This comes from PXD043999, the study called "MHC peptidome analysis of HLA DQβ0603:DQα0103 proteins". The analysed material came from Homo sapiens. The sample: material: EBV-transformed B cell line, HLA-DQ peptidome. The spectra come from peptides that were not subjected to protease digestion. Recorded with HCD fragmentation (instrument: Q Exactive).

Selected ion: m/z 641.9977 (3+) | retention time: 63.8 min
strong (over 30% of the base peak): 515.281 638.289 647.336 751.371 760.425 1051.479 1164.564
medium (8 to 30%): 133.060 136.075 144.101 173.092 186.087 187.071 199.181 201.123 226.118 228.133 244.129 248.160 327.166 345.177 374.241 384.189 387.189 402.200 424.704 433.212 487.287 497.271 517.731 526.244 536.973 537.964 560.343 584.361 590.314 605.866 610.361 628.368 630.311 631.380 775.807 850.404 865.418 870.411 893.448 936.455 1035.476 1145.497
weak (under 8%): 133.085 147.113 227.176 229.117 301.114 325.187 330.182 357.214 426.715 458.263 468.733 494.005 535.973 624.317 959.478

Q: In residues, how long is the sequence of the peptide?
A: Length: 18 residues.

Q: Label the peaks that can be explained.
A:
133.060	y1
186.087	internal-NA
187.071	internal-AD
199.181	internal-IL-CO
227.176	internal-IL
228.133	y2-H2O
229.117	y2-NH3
244.129	internal-DK
301.114	internal-NAD
327.166	internal-TDK-H2O
345.177	internal-TDK
357.214	y3-NH3
374.241	y3
387.189	internal-LGTD
402.200	internal-GTDK
433.212	b8²⁺
458.263	internal-TDKI
468.733	b9²⁺
517.731	b10-NH3²⁺
526.244	b10²⁺
590.314	y5
630.311	y6-NH3
638.289	b6
647.336	y6
751.371	b7
760.425	y7
865.418	b8
936.455	b9
1051.479	b10
1164.564	b11

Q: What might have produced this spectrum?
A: NSHGLELNADILGTDKIN
Estimated confidence: near certain

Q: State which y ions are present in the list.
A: y1, y3, y5, y6 and y7.

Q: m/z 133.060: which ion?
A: Peak m/z 133.060 -> y1: the last residue (N), charge 1+.

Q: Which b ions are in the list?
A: b6, b7, b8, b9, b10 and b11.

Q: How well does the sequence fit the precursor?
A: Calculated m/z 641.9972 implies an error of +0.8 ppm.